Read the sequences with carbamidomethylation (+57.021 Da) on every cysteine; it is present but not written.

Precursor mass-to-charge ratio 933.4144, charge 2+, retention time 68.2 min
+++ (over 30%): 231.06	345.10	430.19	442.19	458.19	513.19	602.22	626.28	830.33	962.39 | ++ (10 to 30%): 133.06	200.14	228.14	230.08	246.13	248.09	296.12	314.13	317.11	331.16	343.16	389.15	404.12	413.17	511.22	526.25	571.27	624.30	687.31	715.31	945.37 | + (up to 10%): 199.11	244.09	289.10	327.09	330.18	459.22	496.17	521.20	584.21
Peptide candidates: {"DDNIIFSVPTDQCIDN": "99%"}
PTMs: only the fixed ones | Calculated monoisotopic mass: 1864.8149 Da | Error: -0.4 ppm | Intensity explained: 72% | From protein: Neutrophil gelatinase-associated lipocalin (Lcn2, P11672) | Position in protein: 185-200 | Organism: Mus musculus | Measured neutral mass: 1864.814 Da | Residues the ladder does not order: F6-V8, P9-Q12, C13-I14
Peaks accounted for:
133.06 → y1
199.11 → int PT
200.14 → int NI-CO
228.14 → int NI
230.08 → y2-H2O
231.06 → b2
244.09 → int DQ
248.09 → y2
289.10 → int QC
296.12 → int PTD-H2O
314.13 → int PTD
317.11 → a3
327.09 → b3-H2O
343.16 → y3-H2O
345.10 → b3
389.15 → int CID
404.12 → int DQC
430.19 → a4
442.19 → int PTDQ
458.19 → b4
521.20 → y4
571.27 → b5
602.22 → int PTDQC
715.31 → int PTDQCI
945.37 → y8-NH3
962.39 → y8

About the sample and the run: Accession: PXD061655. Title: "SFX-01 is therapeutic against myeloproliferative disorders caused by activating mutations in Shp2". Source species: Mus musculus. Sample conditions: material: CD11b+ myeloid bone marrow cells; genotype: Ptpn11 D61G heterozygous; time: 2 h; medium: serum-free medium; extract: TiO2-enriched phosphopeptides. Proteins were subjected to digestion with trypsin. The instrument was Q Exactive.